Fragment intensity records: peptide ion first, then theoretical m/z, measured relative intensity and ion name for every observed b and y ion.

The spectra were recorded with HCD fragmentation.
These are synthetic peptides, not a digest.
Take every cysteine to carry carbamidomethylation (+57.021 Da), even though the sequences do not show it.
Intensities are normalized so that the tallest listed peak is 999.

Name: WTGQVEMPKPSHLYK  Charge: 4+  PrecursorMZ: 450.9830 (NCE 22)
• 147.11:99 <y1>
• 288.13:217 <b2>
• 310.18:66 <y2>
• 323.86:108 <y8(3+)>
• 367.54:140 <y9(3+)>
• 372.71:46 <y6(2+)>
• 410.55:47 <y10(3+)>
• 423.26:85 <y3>
• 436.75:85 <y7(2+)>
• 443.57:106 <y11(3+)>
• 473.21:57 <b4>
• 485.28:672 <y8(2+)>
• 505.27:311 <y13(3+)>
• 538.95:607 <y14(3+)>
• 550.80:517 <y9(2+)>
• 552.27:169 <b14(3+)>
• 560.32:27 <y4>
• 572.28:51 <b5>
• 615.32:743 <y10(2+)>
• 647.35:31 <y5>
• 664.86:999 <y11(2+)>
• 701.33:69 <b6>
• 728.88:142 <y12(2+)>
• 744.40:285 <y6>
• 757.40:205 <y13(2+)>
• 969.55:49 <y8>

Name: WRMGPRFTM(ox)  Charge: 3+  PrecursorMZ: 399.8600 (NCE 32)
• 166.05:450 <y1>
• 267.10:77 <y2>
• 343.19:258 <b2>
• 392.71:999 <b6(2+)>
• 466.24:203 <b7(2+)>
• 506.25:170 <y8(2+)>
• 516.76:331 <b8(2+)>
• 570.27:47 <y4>
• 667.32:39 <y5>

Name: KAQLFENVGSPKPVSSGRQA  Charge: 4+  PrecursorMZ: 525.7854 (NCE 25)
• 200.14:5 <b2>
• 259.64:28 <y5(2+)>
• 294.68:11 <b5(2+)>
• 303.15:24 <y6(2+)>
• 328.20:26 <b3>
• 342.86:19 <y10(3+)>
• 359.20:22 <b6(2+)>
• 371.87:2 <y11(3+)>
• 374.21:3 <y3>
• 401.21:16 <y8(2+)>
• 416.22:71 <b7(2+)>
• 423.90:13 <y13(3+)>
• 431.24:44 <y4>
• 441.28:75 <b4>
• 461.92:10 <y14(3+)>
• 465.26:12 <y9(2+)>
• 465.76:76 <b8(2+)>
• 466.26:36 <b13(3+)>
• 494.27:15 <b9(2+)>
• 504.93:6 <y15(3+)>
• 513.79:213 <y10(2+)>
• 518.27:63 <y5>
• 537.78:10 <b10(2+)>
• 553.95:5 <y16(3+)>
• 557.30:111 <b16(3+)>
• 557.30:111 <y11(2+)>
• 585.81:999 <y12(2+)>
• 586.31:522 <b11(2+)>
• 588.35:78 <b5>
• 605.30:52 <y6>
• 635.35:82 <y13(2+)>
• 650.36:9 <b12(2+)>
• 692.37:74 <y14(2+)>
• 698.88:3 <b13(2+)>
• 704.37:6 <y7>
• 717.39:75 <b6>
• 748.42:25 <b14(2+)>
• 756.89:14 <y15(2+)>
• 791.93:7 <b15(2+)>
• 801.42:79 <y8>
• 831.44:250 <b7>
• 930.50:11 <b8>
• 987.53:4 <b9>
• 1074.56:5 <b10>

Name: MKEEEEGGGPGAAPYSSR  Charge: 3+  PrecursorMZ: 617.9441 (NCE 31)
• 175.12:35 <y1>
• 305.15:307 <y5(2+)>
• 340.67:42 <y6(2+)>
• 349.18:59 <y3>
• 453.23:125 <y9(2+)>
• 512.25:102 <y4>
• 609.30:999 <y5>
• 680.34:239 <y6>
• 751.37:83 <y7>
• 808.39:130 <y8>
• 947.38:128 <b9>
• 1101.45:44 <b11>
• 1172.49:44 <b12>
• 1243.53:47 <b13>

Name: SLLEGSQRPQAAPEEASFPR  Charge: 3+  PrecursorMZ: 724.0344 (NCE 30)
• 175.12:20 <y1>
• 201.12:524 <b2>
• 314.21:137 <b3>
• 443.25:27 <b4>
• 466.73:214 <y8(2+)>
• 506.27:29 <y4>
• 577.31:56 <y5>
• 584.31:30 <b11(2+)>
• 650.32:35 <y12(2+)>
• 706.35:122 <y6>
• 728.37:73 <y13(2+)>
• 792.40:72 <y14(2+)>
• 835.39:34 <y7>
• 835.92:147 <y15(2+)>
• 864.43:975 <y16(2+)>
• 871.46:41 <b8>
• 928.95:999 <y17(2+)>
• 932.45:330 <y8>
• 949.97:38 <b18(2+)>
• 985.49:754 <y18(2+)>
• 1003.48:43 <y9>
• 1238.65:48 <b12>
• 1299.63:30 <y12>

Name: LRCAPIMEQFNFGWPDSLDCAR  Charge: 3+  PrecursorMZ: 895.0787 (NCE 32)
• 175.12:48 <y1>
• 270.19:17 <b2>
• 299.66:22 <b5(2+)>
• 406.19:179 <y3>
• 430.22:14 <b3>
• 467.21:107 <y8(2+)>
• 486.24:54 <b8(2+)>
• 501.26:72 <b4>
• 521.21:80 <y4>
• 550.27:36 <b9(2+)>
• 560.25:20 <y9(2+)>
• 598.31:21 <b5>
• 623.81:24 <b10(2+)>
• 634.30:50 <y5>
• 711.40:164 <b6>
• 721.33:350 <y6>
• 754.36:39 <b12(2+)>
• 782.87:21 <b13(2+)>
• 836.36:113 <y7>
• 842.44:162 <b7>
• 875.91:14 <b14(2+)>
• 933.41:999 <y8>
• 971.48:148 <b8>
• 1099.54:152 <b9>
• 1119.49:76 <y9>
• 1176.51:256 <y10>
• 1246.61:42 <b10>
• 1323.58:65 <y11>
• 1360.65:54 <b11>
• 1437.62:50 <y12>
• 1564.74:81 <b13>
• 1584.69:20 <y13>
• 1750.82:19 <b14>

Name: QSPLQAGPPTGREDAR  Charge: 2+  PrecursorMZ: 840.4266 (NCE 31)
• 175.12:72 <y1>
• 216.10:12 <b2>
• 246.16:999 <y2>
• 361.18:22 <y3>
• 499.75:36 <y9(2+)>
• 528.27:17 <y10(2+)>
• 563.78:18 <y11(2+)>
• 703.35:16 <y6>
• 732.88:200 <y14(2+)>
• 753.37:16 <b15(2+)>
• 776.40:66 <y15(2+)>
• 998.50:20 <y9>
• 1055.52:51 <y10>
• 1126.56:42 <y11>
• 1434.70:459 <b14>

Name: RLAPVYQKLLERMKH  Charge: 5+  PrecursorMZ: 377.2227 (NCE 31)
• 156.08:960 <y1>
• 270.19:829 <b2>
• 284.17:29 <y2>
• 341.23:999 <b3>
• 407.22:76 <y6(2+)>
• 449.25:89 <y10(3+)>
• 463.77:90 <y7(2+)>
• 482.27:29 <y11(3+)>
• 514.63:53 <y12(3+)>
• 527.81:125 <y8(2+)>
• 537.35:29 <b5>
• 571.31:39 <y4>
• 591.84:63 <y9(2+)>
• 673.37:151 <y10(2+)>
• 700.36:88 <y5>
• 722.91:31 <y11(2+)>
• 813.44:179 <y6>
• 926.52:140 <y7>
• 1054.62:67 <y8>

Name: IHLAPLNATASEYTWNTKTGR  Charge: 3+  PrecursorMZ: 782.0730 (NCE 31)
• 175.12:42 <y1>
• 232.14:55 <y2>
• 251.15:999 <b2>
• 333.19:122 <y3>
• 338.69:16 <y6(2+)>
• 364.23:632 <b3>
• 380.23:52 <b7(2+)>
• 415.75:90 <b8(2+)>
• 431.73:59 <y7(2+)>
• 435.27:278 <b4>
• 461.28:76 <y4>
• 466.27:36 <b9(2+)>
• 482.25:59 <y8(2+)>
• 532.32:17 <b5>
• 545.31:15 <b11(2+)>
• 562.33:103 <y5>
• 563.79:64 <y9(2+)>
• 628.31:21 <y10(2+)>
• 645.41:59 <b6>
• 671.82:62 <y11(2+)>
• 676.37:189 <y6>
• 707.34:40 <y12(2+)>
• 757.87:37 <y13(2+)>
• 759.45:74 <b7>
• 793.38:32 <y14(2+)>
• 830.49:74 <b8>
• 850.41:121 <y15(2+)>
• 862.45:234 <y7>
• 906.95:40 <y16(2+)>
• 931.54:30 <b9>
• 955.47:741 <y17(2+)>
• 963.50:269 <y8>
• 990.99:356 <y18(2+)>
• 1002.57:30 <b10>
• 1047.53:208 <y19(2+)>
• 1126.56:250 <y9>
• 1218.65:46 <b12>
• 1255.61:103 <y10>
• 1342.64:243 <y11>
• 1413.68:166 <y12>
• 1514.72:134 <y13>
• 1585.76:44 <y14>
• 1699.80:39 <y15>

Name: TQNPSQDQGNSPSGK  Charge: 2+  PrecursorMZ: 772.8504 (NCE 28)
• 204.13:53 <y2>
• 344.16:339 <b3>
• 388.22:229 <y4>
• 475.25:68 <y5>
• 601.28:991 <y12(2+)>
• 646.32:74 <y7>
• 774.37:94 <y8>
• 889.40:147 <y9>
• 1104.49:81 <y11>
• 1157.48:48 <b11>
• 1201.54:999 <y12>